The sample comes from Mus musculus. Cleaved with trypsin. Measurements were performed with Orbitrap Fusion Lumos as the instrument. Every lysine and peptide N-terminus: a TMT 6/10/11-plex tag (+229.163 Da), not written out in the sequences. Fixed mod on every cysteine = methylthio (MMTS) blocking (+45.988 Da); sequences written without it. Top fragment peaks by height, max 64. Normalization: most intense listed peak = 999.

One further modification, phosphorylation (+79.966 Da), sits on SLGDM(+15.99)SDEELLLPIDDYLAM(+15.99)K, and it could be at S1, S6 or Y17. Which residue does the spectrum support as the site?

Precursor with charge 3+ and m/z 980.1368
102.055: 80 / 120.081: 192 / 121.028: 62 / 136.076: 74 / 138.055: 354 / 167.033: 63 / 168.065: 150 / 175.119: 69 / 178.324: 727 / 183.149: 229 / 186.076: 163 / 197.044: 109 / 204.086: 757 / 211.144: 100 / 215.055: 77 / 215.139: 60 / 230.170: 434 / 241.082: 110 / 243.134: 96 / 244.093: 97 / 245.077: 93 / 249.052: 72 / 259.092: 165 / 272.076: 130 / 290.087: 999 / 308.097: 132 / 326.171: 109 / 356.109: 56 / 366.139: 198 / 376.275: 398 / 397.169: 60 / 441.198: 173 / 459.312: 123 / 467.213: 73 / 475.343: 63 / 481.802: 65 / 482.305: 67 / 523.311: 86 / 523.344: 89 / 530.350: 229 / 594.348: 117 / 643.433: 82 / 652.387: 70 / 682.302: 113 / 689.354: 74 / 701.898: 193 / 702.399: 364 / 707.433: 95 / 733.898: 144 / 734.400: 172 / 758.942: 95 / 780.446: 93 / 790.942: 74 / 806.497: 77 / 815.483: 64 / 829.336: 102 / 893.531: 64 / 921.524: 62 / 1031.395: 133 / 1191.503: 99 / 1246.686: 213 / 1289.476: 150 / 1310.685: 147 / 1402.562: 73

Fits S1, not S6: b1 at 397.169, b4 at 682.302 and b5 at 829.336. b7 at 1031.395, b9 at 1289.476 and y9 at 1310.685 will fit S1 but will not fit Y17. Assigned site S1: S(+79.97)LGDM(+15.99)SDEELLLPIDDYLAM(+15.99)K.

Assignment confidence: very likely
Ions assigned:
imm E 102.055
imm Y 136.076
tag ion 230.170
y1 376.275
b1 397.169
y2-CH4SO 459.312
y2 523.311
y3-CH4SO 530.350
y3 594.348
y4-CH4SO 643.433
b4 682.302
y4 707.433
y5-CH4SO 806.497
b5 829.336
y6-CH4SO 921.524
b7 1031.395
b9-H3PO4 1191.503
y9-CH4SO 1246.686
b9 1289.476
y9 1310.685
b10 1402.562